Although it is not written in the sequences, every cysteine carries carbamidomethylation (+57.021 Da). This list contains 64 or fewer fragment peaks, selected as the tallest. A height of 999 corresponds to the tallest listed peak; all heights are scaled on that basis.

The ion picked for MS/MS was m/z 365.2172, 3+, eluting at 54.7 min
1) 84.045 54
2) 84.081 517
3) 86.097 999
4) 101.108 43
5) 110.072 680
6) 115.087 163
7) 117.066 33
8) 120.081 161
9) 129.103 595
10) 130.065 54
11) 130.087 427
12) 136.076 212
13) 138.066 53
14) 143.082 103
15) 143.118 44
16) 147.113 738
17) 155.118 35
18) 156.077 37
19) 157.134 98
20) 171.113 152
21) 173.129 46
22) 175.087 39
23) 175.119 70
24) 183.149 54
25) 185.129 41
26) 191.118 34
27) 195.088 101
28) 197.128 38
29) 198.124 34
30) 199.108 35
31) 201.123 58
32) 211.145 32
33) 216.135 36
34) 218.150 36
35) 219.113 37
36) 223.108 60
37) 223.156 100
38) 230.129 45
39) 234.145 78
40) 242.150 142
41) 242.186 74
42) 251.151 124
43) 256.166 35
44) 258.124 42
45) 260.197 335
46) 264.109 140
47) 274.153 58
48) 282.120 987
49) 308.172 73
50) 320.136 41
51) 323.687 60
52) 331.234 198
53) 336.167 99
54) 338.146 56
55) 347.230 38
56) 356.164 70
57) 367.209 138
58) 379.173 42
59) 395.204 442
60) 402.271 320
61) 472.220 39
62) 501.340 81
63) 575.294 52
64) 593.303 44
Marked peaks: 147.113 = y_1 +K | 260.197 = y_2 +L | 331.234 = y_3 +A | 402.271 = y_4 +A | 501.340 = y_5 +V | 282.120 = b_3 +SGH | 395.204 = b_4 +I | 593.303 = b_6 +PT | 129.103 = y_1-H2O | 130.087 = y_1-NH3 | 242.186 = y_2-H2O | 264.109 = b_3-H2O | 575.294 = b_6-H2O | 117.066 = a_2 | 367.209 = a_4 | 115.087 = internal AA-CO | 143.082 = internal AA | 143.118 = internal VA-CO | 157.134 = internal AL-CO | 171.113 = internal VA | 173.129 = internal TV-CO | 183.149 = internal IP-CO | 185.129 = internal AL | 195.088 = internal GH | 199.108 = internal PT | 201.123 = internal TV | 211.145 = internal IP | 223.156 = internal HI-CO | 242.150 = internal VAA | 251.151 = internal HI | 256.166 = internal AAL | 308.172 = internal GHI | 84.081 = Imm-K-NH3 | 86.097 = Imm-L/I | 101.108 = Imm-K | 110.072 = Imm-H
ID: SGHIPTVAALK (firm)
Modifications: none
Theoretical neutral mass: 1092.6291 Da
Bond coverage: 7 of 10
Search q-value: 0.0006
Source protein: ATP synthase epsilon chain (atpC, P63664)
Species: Staphylococcus aureus
Termini: one end was not made by the enzyme
Stretches of unproven order: S1-H3, P5-T6

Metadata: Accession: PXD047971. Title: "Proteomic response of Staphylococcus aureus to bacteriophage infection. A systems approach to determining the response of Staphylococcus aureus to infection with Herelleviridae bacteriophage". The biological source of the sample is Staphylococcus aureus. Experimental condition: strain: SA191REV (sequence type 239); material: cells; medium: LB. Proteolytic enzyme: trypsin. The mass spectrometer was Q Exactive HF.